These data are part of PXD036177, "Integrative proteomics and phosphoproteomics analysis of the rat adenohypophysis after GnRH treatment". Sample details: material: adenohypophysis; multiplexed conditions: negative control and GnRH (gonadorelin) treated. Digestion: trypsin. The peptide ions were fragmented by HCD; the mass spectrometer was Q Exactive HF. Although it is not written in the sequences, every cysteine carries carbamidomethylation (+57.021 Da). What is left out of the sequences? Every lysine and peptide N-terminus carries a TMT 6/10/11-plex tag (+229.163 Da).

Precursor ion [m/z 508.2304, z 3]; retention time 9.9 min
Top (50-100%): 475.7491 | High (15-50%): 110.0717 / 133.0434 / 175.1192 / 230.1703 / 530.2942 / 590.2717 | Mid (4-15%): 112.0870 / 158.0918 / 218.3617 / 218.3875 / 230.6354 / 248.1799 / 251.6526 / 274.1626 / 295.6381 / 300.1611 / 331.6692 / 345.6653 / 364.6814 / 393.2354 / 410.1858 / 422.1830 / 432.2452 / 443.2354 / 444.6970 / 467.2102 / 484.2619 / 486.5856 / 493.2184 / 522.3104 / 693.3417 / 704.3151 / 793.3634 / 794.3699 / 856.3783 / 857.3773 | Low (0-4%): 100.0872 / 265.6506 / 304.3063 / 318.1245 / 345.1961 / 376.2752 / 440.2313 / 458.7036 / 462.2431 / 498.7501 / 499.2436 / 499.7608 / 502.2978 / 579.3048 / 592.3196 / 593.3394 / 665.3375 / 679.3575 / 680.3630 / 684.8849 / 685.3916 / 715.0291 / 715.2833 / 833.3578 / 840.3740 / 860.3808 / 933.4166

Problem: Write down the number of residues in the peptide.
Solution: The peptide has 10 residues.

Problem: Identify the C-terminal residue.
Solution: R = arginine.

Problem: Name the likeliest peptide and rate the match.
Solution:
#1 YHCENPASCR: 99%

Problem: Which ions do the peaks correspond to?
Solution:
  110.0717 Imm-H
  112.0870 Imm-R-NH3
  133.0434 Imm-C(cam)
  158.0918 y1-NH3
  175.1192 y1
  230.1703 tag ion
  265.6506 b2 2+
  295.6381 y5 2+
  318.1245 y2-NH3
  345.6653 b3 2+
  393.2354 b1
  410.1858 b4 2+
  422.1830 y3
  467.2102 b5 2+
  493.2184 y4
  502.2978 a2
  530.2942 b2
  590.2717 y5
  704.3151 y6
  833.3578 y7
  933.4166 b5

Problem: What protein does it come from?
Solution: IQ motif and SEC7 domain-containing protein 3 (Iqsec3, Q76M68), residues 634 to 643.

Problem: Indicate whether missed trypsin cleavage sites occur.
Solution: Zero missed sites.

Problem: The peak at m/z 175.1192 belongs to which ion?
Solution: m/z 175.1192 corresponds to y1, i.e. the last residue (R), charge 1+.

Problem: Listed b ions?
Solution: b1, b2, b3, b4 and b5.